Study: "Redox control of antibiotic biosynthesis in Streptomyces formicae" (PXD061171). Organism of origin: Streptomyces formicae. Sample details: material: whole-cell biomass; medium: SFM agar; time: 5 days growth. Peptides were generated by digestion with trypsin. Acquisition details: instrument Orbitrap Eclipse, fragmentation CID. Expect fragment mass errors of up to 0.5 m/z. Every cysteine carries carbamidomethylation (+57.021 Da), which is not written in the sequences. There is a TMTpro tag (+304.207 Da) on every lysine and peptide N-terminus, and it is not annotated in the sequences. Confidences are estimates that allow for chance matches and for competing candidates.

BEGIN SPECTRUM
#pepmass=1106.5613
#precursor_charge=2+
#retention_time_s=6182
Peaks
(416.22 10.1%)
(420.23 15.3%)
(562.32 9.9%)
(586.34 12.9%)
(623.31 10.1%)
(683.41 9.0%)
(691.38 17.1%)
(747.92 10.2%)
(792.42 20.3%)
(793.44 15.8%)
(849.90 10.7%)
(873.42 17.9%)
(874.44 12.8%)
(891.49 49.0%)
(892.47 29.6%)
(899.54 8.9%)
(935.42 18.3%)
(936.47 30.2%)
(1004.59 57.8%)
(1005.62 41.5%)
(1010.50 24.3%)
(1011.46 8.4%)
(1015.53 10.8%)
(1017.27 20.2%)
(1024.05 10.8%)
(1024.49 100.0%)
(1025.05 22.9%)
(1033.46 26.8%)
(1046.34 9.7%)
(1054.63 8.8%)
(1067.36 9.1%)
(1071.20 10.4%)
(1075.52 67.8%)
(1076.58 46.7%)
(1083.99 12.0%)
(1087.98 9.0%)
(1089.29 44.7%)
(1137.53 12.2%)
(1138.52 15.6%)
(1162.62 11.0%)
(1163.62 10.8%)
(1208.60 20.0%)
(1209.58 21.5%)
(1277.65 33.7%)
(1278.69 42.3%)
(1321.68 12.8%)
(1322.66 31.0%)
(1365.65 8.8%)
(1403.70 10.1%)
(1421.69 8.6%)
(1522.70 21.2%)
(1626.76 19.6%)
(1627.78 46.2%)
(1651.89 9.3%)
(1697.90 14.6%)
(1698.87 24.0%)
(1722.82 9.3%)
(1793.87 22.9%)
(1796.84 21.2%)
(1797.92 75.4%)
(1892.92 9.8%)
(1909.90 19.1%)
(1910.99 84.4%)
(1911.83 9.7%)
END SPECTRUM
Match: DAAETVLASDSFDAVLHF
Chance of being right: 0.99
Other possibilities: -
Elemental formula: C93[13C]7H151N21[15N]2O33
Calculated monoisotopic mass: 2211.1020 Da
Precursor mass error: +2.7 ppm
Explained intensity: 47%
Cleavages seen: 14 of 17
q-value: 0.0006
From protein: UDP-glucose 4-epimerase (KY5_0697c, A0A291Q2J6)
Residues: 54-71
Precursor neutral mass: 2211.108 Da
Cleavage: one end was not made by the enzyme
Fragment matches: 416.22 = y3, 586.34 = y5, 935.42 = y8, 1137.53 = y10, 1208.60 = y11, 1321.68 = y12, 420.23 = b1, 562.32 = b3, 691.38 = b4, 792.42 = b5, 891.49 = b6, 1004.59 = b7, 1075.52 = b8, 1162.62 = b9, 1277.65 = b10, 1626.76 = b13, 1697.90 = b14, 1796.84 = b15, 1909.90 = b16, 1024.49 = b17++, 683.41 = y6-H2O, 873.42 = b6-H2O, 874.44 = b6-H2O M+1, 892.47 = b6 M+1, 1005.62 = b7 M+1, 1076.58 = b8 M+1